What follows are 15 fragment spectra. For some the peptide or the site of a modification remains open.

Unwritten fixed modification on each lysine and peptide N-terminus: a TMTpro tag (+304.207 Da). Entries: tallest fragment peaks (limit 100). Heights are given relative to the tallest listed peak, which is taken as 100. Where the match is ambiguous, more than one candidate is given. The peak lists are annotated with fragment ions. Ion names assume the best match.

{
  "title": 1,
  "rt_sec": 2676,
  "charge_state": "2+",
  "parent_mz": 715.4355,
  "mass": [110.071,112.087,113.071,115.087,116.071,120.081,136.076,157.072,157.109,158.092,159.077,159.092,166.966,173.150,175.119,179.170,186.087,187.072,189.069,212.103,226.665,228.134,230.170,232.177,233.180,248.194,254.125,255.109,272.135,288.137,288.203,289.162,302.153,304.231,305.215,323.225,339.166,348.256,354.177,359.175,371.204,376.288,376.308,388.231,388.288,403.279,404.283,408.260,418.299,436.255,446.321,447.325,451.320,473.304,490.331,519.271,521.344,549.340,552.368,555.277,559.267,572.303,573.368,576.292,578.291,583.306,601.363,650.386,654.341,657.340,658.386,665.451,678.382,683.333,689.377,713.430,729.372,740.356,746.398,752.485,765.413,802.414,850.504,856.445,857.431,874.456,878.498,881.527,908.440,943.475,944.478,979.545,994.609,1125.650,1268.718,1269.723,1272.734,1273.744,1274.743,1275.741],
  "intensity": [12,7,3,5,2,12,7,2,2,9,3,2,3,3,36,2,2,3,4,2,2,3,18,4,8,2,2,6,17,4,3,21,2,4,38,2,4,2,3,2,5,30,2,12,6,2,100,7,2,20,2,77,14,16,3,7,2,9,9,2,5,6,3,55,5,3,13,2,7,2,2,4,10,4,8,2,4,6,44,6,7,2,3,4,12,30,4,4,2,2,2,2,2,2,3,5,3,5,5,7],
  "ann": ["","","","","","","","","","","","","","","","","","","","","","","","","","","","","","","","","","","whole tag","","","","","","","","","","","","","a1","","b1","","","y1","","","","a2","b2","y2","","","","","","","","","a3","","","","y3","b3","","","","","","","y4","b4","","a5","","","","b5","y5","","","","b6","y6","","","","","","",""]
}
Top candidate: MIESLTK - 90%
Explained intensity: 16% | Neutral mass: 1428.856 Da

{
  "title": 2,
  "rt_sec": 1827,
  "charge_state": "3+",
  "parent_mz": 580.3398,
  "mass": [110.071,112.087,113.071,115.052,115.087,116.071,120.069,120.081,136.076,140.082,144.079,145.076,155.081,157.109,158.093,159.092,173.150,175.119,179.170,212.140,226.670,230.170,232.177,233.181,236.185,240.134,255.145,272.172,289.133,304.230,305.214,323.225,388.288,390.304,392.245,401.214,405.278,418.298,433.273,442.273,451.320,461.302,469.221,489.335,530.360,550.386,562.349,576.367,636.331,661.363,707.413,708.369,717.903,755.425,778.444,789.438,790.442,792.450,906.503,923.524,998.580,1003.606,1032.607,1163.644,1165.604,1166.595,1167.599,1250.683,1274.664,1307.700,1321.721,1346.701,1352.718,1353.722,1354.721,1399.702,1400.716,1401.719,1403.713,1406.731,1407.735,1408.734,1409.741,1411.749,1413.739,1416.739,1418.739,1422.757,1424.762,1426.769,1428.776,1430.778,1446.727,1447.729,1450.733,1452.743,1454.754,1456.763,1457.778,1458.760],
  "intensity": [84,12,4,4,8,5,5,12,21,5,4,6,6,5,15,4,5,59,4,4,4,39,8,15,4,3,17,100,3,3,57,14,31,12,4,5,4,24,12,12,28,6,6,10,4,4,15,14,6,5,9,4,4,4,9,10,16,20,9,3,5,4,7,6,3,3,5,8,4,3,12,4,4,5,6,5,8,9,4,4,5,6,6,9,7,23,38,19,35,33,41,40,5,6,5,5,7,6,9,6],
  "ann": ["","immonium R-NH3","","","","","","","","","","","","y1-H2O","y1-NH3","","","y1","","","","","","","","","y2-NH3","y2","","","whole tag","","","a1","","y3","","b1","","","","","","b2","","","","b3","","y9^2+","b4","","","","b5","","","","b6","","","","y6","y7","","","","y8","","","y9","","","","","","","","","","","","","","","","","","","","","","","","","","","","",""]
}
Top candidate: LASMAQKEPR - 99%
Explained intensity: 32% | Neutral mass: 1737.998 Da

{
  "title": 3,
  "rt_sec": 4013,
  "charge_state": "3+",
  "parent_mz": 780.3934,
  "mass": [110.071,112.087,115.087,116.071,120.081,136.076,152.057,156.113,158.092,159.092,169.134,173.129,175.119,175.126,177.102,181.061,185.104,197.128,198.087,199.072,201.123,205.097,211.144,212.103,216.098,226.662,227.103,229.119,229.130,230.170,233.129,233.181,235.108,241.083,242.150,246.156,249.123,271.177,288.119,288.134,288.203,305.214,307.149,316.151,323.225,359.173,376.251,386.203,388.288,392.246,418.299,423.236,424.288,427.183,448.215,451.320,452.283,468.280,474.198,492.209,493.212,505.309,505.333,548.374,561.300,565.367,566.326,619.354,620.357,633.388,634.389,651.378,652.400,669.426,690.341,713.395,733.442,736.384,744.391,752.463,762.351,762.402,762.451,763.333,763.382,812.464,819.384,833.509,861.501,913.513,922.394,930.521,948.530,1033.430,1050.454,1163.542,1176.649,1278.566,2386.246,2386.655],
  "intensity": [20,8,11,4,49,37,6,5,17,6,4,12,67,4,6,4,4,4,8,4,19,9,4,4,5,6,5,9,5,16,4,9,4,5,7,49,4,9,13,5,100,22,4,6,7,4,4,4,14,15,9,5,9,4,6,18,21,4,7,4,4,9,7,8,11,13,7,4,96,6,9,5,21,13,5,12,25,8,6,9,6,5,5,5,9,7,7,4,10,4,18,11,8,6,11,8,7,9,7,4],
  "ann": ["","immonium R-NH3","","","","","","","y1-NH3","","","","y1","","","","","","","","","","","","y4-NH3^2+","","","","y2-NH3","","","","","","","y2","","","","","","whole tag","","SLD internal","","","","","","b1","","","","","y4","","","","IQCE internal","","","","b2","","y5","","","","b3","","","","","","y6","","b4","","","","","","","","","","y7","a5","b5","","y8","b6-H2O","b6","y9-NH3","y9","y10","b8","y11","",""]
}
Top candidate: SLDIQSLDIQCEELSDAR - 99%
Explained intensity: 38% | Neutral mass: 2338.158 Da

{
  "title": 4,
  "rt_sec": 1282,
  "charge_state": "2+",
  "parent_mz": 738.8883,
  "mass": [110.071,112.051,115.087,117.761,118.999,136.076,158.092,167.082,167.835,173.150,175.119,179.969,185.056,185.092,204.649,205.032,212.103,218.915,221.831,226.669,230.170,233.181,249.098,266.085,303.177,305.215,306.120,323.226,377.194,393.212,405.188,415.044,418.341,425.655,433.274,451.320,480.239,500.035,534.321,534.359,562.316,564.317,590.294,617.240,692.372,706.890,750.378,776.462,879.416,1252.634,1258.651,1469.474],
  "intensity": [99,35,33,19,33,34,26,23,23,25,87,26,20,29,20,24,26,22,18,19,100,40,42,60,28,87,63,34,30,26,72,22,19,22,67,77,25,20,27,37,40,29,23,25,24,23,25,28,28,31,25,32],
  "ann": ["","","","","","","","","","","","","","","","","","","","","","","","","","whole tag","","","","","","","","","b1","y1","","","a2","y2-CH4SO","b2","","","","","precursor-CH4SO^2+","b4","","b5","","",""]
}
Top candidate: QEGMEM(ox)K - 90%
Explained intensity: 22% | Neutral mass: 1475.762 Da

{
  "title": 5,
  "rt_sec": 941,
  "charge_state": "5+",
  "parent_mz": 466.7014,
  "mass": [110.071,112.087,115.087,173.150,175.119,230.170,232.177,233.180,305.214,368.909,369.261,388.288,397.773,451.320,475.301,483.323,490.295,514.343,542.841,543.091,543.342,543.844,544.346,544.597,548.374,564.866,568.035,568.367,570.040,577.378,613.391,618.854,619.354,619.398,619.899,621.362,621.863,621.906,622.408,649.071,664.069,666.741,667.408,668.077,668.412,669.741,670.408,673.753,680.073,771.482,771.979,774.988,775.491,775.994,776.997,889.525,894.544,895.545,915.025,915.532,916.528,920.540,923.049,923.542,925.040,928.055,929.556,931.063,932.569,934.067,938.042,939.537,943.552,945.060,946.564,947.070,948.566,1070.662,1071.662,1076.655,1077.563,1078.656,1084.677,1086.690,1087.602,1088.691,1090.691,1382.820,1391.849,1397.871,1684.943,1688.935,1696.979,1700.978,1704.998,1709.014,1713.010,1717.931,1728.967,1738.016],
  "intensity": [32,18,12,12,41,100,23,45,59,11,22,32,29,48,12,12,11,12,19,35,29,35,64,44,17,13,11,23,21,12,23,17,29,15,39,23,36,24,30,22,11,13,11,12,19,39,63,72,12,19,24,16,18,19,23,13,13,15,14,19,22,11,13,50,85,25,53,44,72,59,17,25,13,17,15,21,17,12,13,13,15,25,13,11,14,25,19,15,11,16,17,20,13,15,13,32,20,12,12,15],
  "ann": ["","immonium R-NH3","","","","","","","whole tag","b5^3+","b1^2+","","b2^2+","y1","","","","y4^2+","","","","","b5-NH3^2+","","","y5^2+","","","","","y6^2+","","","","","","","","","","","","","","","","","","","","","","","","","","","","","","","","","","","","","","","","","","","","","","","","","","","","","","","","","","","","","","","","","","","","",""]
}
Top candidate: KGPGRPTGSKK - 90%
Explained intensity: 12% | Neutral mass: 2328.471 Da

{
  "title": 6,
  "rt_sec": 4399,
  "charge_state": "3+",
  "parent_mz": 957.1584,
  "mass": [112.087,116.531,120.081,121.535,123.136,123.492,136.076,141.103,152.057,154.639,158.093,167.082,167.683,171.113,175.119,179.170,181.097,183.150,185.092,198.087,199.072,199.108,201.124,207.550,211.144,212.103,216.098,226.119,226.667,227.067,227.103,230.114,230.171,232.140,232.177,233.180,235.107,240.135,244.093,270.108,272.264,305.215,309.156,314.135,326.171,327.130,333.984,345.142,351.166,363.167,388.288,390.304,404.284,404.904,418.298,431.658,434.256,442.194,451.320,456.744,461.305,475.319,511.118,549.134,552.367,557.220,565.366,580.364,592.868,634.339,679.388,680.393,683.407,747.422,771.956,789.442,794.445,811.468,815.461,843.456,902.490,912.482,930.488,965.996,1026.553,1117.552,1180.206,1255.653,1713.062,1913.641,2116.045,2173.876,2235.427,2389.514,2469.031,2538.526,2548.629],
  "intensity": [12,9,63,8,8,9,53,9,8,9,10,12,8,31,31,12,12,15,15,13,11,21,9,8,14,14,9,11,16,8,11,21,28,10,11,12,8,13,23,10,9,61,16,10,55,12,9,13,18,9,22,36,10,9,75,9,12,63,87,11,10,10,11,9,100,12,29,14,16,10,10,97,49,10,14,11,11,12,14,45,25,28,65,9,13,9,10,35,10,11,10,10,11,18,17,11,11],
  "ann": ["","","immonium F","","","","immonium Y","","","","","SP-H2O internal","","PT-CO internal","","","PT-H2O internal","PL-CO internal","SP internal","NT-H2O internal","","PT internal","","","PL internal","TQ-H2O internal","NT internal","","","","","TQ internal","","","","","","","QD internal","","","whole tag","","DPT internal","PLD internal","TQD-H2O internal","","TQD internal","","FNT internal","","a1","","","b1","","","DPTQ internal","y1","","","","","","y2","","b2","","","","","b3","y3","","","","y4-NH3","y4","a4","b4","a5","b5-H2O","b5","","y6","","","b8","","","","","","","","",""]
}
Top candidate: IFDYSPLDPTQDFNTQMTK - 99%
Explained intensity: 64% | Neutral mass: 2868.453 Da

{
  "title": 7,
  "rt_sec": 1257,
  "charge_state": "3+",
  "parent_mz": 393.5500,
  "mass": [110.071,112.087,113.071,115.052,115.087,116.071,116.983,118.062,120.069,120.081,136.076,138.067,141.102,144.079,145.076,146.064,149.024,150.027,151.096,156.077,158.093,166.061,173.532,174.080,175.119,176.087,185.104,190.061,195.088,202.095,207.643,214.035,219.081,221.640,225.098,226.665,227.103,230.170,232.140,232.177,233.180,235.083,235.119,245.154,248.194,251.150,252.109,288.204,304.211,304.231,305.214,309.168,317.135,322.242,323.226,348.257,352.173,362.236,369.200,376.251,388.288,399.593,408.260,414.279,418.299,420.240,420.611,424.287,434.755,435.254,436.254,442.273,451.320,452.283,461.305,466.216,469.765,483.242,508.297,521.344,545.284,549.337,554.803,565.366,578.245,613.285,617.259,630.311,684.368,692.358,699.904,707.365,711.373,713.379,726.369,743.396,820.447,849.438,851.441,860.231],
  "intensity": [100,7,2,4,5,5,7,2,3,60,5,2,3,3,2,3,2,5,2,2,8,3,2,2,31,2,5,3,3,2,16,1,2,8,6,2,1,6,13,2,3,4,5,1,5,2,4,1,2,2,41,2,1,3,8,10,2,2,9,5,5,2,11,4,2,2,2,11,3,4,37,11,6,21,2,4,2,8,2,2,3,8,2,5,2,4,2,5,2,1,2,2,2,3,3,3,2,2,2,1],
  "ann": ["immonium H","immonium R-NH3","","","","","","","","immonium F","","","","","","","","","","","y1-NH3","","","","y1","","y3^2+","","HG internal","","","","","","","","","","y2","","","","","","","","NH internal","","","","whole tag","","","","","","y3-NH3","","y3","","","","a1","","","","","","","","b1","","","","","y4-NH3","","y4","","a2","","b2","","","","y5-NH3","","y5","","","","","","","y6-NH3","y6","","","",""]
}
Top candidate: MIFNHGR - 99%
Explained intensity: 57% | Neutral mass: 1177.628 Da

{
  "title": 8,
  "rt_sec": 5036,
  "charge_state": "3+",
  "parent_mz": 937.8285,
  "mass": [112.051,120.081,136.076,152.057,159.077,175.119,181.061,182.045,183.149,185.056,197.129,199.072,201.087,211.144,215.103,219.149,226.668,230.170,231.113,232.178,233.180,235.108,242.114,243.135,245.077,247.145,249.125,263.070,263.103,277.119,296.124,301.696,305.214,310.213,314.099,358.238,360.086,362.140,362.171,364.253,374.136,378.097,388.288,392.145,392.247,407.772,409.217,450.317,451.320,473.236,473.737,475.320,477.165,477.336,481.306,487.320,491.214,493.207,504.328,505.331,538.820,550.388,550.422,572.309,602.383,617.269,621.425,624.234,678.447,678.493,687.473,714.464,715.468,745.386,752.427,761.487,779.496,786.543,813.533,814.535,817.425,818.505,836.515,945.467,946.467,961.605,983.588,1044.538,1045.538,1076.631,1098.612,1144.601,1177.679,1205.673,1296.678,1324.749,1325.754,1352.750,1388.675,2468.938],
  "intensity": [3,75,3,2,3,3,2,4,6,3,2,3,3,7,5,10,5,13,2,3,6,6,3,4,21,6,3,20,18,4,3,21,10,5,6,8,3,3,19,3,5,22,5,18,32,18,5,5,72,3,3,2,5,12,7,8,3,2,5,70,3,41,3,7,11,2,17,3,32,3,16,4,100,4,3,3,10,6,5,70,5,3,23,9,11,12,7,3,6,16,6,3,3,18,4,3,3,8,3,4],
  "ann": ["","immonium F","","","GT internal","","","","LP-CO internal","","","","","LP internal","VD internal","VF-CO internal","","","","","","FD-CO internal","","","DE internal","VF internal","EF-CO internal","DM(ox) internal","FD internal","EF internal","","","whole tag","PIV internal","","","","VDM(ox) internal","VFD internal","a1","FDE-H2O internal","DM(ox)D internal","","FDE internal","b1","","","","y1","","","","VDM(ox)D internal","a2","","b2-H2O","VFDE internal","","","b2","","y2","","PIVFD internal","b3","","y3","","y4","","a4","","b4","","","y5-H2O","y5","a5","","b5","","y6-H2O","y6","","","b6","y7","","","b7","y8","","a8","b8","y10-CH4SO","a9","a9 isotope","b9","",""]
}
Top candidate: SLPIVFDEFVDM(ox)DFGTGAVK - 99%
Explained intensity: 79% | Neutral mass: 2810.464 Da

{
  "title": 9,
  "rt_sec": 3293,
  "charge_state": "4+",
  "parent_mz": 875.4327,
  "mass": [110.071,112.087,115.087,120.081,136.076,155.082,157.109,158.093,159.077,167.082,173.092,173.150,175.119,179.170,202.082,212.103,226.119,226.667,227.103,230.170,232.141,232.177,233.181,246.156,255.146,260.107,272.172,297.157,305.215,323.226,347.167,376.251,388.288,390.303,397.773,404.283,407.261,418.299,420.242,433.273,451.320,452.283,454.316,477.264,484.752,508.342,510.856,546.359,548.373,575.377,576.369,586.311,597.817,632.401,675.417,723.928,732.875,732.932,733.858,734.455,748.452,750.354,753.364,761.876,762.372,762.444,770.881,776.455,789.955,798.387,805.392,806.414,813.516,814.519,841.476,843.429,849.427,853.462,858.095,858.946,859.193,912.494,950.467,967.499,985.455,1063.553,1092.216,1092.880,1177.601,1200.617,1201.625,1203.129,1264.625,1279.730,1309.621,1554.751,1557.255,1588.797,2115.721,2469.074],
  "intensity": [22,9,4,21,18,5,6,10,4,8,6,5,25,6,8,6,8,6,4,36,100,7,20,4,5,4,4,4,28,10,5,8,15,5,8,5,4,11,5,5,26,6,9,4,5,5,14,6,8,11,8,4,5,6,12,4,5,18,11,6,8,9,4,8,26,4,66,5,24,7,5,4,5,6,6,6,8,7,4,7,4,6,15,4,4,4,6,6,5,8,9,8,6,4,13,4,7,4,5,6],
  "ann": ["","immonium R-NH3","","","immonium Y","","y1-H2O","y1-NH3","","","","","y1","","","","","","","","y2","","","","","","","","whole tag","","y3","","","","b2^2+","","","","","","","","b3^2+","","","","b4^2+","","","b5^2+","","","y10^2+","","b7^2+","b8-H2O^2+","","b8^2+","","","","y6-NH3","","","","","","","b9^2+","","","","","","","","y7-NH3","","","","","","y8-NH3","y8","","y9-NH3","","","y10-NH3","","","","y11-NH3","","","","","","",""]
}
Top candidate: GKLIEAEDNM(ox)NCQM(ox)SNITVTYRDGR - 99%
Explained intensity: 36% | Neutral mass: 3497.702 Da

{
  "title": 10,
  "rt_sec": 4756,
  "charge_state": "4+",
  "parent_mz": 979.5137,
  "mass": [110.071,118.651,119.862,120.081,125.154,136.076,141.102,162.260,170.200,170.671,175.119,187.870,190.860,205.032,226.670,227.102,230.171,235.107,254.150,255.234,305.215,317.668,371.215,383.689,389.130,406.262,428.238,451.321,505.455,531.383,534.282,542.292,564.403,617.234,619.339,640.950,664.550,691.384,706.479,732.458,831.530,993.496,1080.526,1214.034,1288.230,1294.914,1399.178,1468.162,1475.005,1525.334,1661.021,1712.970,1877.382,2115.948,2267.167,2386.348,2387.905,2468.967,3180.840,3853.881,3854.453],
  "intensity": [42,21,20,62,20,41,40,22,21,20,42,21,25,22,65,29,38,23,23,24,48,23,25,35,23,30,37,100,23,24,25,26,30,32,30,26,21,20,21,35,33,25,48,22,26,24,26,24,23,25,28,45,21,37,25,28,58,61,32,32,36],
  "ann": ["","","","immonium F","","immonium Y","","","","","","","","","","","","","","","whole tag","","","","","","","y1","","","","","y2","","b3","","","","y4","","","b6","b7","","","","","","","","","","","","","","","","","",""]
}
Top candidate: ANEM(ox)NISPASLASLYEEDFKQDMAALK - 60%
Neutral mass: 3914.026 Da

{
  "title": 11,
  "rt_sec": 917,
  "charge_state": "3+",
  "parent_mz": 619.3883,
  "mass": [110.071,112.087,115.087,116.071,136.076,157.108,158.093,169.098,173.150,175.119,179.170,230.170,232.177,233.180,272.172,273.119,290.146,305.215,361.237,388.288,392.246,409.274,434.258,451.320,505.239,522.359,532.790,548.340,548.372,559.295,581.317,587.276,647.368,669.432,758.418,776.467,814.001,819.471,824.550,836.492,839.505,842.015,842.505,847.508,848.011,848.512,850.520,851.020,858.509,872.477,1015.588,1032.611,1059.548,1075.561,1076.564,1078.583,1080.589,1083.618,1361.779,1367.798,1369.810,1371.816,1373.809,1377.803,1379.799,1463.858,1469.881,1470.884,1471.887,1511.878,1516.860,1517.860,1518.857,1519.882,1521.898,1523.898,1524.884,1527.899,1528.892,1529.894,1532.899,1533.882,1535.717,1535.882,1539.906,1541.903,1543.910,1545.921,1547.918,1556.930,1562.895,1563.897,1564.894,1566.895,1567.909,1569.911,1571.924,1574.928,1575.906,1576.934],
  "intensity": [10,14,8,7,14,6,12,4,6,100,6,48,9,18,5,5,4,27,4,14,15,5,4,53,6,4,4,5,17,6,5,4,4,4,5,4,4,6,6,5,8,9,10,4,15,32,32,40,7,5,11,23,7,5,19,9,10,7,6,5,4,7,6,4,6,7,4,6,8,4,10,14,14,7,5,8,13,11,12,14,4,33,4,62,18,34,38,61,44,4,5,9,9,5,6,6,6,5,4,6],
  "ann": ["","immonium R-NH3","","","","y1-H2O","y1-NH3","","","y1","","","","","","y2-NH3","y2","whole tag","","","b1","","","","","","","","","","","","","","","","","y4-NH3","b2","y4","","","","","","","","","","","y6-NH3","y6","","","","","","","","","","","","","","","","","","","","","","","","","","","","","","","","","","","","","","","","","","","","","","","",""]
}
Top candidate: SKPVNKDR - 90%
Explained intensity: 18% | Neutral mass: 1855.143 Da

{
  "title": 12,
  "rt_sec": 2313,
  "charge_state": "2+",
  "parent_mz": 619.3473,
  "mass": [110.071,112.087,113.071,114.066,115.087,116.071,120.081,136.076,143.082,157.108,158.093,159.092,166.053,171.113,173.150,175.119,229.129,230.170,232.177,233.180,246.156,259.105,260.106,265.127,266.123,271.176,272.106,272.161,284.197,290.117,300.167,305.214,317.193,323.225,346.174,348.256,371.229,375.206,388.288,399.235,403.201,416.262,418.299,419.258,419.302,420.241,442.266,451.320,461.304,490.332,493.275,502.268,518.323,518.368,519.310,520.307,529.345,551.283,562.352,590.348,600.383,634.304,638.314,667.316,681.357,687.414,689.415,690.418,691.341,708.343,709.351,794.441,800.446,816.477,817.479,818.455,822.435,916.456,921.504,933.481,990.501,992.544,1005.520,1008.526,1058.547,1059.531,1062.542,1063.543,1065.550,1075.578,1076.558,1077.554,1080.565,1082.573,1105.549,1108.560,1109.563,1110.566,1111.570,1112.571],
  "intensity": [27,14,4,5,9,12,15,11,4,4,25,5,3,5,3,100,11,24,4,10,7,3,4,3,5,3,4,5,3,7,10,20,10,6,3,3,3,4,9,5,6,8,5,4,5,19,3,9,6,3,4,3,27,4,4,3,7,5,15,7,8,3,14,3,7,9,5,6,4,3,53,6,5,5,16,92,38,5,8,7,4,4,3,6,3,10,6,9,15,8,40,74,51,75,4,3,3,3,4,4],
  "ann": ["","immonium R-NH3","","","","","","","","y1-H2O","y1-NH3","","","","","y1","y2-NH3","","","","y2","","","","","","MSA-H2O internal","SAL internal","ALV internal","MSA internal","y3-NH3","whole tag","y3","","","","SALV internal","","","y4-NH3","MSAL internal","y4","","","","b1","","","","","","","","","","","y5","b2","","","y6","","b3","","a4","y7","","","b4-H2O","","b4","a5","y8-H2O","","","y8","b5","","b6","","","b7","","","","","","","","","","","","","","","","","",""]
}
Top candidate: DMSALVAAR - 99%
Explained intensity: 44% | Neutral mass: 1236.680 Da

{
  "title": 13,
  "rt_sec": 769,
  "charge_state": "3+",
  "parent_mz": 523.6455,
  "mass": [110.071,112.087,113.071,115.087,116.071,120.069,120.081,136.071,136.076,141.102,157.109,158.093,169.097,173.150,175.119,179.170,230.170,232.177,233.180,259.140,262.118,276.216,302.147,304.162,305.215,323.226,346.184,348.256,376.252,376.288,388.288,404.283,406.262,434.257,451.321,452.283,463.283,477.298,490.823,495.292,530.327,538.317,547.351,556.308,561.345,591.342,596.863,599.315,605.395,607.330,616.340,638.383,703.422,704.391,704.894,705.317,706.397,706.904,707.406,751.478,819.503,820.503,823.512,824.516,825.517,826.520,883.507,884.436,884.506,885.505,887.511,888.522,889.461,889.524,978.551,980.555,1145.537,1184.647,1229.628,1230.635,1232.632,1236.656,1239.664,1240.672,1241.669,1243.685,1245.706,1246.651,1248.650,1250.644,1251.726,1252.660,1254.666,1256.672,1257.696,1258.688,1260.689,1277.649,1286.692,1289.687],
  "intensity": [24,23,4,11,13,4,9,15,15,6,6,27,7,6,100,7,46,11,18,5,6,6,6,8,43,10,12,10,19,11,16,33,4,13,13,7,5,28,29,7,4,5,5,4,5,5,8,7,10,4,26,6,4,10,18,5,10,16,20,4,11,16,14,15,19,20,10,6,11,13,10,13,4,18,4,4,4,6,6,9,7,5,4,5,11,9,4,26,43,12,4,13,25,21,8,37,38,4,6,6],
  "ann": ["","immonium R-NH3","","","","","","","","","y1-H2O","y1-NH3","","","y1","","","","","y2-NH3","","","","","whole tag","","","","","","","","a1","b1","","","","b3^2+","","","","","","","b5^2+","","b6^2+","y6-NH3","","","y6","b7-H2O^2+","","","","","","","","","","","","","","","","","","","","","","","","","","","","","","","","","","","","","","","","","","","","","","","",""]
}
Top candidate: ESKPAATTR - 95%
Explained intensity: 23% | Neutral mass: 1567.915 Da

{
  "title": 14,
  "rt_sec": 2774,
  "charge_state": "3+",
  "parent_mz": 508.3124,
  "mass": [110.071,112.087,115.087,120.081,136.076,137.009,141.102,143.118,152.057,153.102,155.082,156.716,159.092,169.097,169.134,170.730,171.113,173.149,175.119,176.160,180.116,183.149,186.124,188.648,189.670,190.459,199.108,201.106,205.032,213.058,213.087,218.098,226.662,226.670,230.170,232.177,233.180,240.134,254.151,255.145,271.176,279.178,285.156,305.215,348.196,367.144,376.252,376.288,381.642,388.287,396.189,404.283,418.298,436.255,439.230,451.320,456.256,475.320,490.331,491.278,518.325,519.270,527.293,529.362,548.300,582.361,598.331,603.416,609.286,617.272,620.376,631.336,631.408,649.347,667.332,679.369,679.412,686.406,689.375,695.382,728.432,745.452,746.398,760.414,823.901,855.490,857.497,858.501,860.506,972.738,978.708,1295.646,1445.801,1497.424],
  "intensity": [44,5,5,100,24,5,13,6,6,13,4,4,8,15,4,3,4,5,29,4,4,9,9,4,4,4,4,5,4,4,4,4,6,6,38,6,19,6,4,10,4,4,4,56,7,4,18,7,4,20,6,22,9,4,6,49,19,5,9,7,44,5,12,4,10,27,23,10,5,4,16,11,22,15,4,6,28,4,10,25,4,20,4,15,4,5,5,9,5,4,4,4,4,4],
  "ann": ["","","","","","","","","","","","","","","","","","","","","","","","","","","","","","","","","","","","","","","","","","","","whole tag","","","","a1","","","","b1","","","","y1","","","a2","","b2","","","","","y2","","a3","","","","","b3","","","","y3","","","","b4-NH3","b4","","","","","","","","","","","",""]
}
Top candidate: VNINVPMK - 99%
Explained intensity: 27% | Neutral mass: 1521.915 Da

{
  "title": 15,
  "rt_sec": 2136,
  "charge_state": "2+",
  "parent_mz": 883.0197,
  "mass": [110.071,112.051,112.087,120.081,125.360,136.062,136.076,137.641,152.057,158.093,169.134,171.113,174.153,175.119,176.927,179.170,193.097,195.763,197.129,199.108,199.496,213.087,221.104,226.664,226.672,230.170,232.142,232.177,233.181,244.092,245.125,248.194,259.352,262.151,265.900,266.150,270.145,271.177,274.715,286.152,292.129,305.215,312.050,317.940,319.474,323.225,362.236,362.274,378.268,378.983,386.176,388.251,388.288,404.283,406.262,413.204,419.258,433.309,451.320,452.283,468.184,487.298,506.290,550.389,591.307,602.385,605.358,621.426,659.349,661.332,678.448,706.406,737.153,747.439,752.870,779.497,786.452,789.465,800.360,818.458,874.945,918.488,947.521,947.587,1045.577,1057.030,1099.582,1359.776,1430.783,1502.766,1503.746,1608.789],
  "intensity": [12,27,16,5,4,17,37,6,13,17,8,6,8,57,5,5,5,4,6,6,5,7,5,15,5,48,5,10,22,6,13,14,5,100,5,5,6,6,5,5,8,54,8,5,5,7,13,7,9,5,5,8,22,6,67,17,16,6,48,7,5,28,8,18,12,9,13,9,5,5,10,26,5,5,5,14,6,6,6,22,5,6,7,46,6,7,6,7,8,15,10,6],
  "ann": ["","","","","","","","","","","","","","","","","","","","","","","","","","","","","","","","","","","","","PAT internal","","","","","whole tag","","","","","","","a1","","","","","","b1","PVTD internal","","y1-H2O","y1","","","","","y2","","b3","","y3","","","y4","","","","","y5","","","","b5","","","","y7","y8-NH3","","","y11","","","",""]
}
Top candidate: TPVTDPATGAVK - 99%
Explained intensity: 28% | Neutral mass: 1764.025 Da

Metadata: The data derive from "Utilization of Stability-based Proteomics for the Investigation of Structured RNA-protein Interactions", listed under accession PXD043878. The biological source of the sample is Homo sapiens. Recorded for this sample: strain: LNCaP; material: nuclear lysate. Digest: trypsin. Instrument: Orbitrap Exploris 480; fragmentation: HCD.